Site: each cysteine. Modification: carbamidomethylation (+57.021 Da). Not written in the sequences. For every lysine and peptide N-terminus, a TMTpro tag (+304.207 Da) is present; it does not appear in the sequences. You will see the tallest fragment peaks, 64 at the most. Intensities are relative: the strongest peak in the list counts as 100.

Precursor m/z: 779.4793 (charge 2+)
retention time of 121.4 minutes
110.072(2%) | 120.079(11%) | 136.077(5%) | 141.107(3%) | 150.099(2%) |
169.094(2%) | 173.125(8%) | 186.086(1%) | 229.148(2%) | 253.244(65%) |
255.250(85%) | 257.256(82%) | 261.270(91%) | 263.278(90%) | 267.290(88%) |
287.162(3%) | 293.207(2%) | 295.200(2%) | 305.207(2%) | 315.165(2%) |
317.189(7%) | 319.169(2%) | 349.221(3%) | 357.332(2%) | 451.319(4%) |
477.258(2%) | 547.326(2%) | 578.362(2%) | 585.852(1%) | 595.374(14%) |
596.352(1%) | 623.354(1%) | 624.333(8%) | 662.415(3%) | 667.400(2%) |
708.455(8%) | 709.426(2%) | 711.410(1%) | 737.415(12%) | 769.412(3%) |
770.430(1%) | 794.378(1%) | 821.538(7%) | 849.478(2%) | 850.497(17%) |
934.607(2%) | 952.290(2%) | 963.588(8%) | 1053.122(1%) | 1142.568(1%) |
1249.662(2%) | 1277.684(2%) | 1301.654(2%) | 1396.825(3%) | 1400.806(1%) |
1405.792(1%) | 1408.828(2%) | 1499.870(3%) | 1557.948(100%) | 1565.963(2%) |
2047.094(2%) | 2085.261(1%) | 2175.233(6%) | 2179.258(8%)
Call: GDFIIIGSK [90%]
Modifications: only the fixed ones; Mass error: +1.1 ppm; Share of listed intensity explained: 24%; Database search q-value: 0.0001; Protein: Acylglycerol kinase, mitochondrial (Agk, G3HGK7); Position in protein: 342-350
Identified fragments:
| m/z | ion |
|---|---|
| 120.079 | immonium F |
| 451.319 | y1 |
| 477.258 | b2 |
| 595.374 | y3 |
| 624.333 | b3 |
| 708.455 | y4 |
| 737.415 | b4 |
| 821.538 | y5 |
| 850.497 | b5 |
| 934.607 | y6 |
| 963.588 | b6 |
| 1557.948 | p |

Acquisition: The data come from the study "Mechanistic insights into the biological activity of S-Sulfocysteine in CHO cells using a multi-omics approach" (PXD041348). Sample species: Cricetulus griseus. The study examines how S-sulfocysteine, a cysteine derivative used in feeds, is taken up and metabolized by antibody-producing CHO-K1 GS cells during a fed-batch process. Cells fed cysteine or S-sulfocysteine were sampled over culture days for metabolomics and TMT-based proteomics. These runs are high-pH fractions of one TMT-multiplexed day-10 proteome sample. Experimental condition: run type: fraction series; strain: CHO-K1 GS; material: cells; extract: tryptic peptides, high pH reversed-phase fraction; fraction: fraction 4. Protein digestion was performed with trypsin. The measurements were made on timsTOF Pro.